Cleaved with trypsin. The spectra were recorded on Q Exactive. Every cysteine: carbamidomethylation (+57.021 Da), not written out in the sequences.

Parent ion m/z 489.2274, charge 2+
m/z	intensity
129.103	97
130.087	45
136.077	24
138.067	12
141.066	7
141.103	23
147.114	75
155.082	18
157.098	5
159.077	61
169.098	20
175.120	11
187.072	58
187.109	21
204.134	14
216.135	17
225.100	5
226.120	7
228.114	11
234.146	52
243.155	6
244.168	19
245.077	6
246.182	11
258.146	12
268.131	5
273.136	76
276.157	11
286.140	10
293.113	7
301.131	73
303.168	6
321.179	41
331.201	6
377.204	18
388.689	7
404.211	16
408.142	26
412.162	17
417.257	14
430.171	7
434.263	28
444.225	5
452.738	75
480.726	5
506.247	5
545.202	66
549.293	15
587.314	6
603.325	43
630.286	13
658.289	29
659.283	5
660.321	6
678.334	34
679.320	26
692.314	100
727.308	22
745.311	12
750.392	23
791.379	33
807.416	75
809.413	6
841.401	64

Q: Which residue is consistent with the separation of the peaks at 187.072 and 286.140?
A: Here the gap is 99.068, a match for valine (V) with its residue mass of 99.068.

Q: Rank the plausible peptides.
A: DAVGEETEK - confident, 99%

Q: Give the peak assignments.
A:
  147.114 y1
  276.157 y2
  377.204 y3
  506.247 y4
  692.314 y6
  791.379 y7
  187.072 b2
  286.140 b3
  129.103 y1-H2O
  130.087 y1-NH3
  268.131 b3-H2O
  159.077 a2
  258.146 a3